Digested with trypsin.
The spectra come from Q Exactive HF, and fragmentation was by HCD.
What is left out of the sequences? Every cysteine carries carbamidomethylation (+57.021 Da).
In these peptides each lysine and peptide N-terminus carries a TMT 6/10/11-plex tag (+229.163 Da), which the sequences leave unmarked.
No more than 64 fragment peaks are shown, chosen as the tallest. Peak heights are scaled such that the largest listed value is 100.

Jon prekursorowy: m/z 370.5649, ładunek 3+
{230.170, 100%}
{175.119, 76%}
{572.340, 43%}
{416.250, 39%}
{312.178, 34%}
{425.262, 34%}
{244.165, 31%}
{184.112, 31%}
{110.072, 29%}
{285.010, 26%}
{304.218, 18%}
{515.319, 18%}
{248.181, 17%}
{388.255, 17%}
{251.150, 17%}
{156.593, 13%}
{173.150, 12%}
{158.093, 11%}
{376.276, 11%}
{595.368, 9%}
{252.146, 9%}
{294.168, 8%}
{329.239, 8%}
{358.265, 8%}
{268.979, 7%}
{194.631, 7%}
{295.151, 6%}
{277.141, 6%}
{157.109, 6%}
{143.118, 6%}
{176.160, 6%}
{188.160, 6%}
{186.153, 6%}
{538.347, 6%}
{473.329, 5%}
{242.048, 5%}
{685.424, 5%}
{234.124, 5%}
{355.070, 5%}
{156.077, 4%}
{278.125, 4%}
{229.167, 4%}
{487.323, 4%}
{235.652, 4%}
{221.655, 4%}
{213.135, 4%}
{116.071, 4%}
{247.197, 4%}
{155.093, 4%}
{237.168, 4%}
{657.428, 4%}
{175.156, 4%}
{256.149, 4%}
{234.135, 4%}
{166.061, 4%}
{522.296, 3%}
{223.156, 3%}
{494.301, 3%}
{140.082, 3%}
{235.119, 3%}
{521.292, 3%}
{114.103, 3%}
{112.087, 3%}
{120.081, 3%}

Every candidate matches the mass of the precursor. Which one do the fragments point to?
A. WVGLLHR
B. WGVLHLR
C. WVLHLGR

The answer is A, WVGLLHR. Matches among the b and y ions: 11 for A, 7 for B and 4 for C.

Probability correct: 99%
Peak annotations: H immonium at 110.07 | R-NH3 immonium at 112.09 | y2^2 at 156.59 | y1-H2O at 157.11 | y1-NH3 at 158.09 | y1 at 175.12 | y3^2 at 213.14 | int. LH-CO at 223.16 | whole tag at 230.17 | int. LH at 251.15 | y2-H2O at 294.17 | y2-NH3 at 295.15 | y2 at 312.18 | a1 at 388.26 | b1 at 416.25 | y3 at 425.26 | a2 at 487.32 | b2 at 515.32 | y4 at 538.35 | b3 at 572.34 | y5 at 595.37 | a4 at 657.43 | b4 at 685.42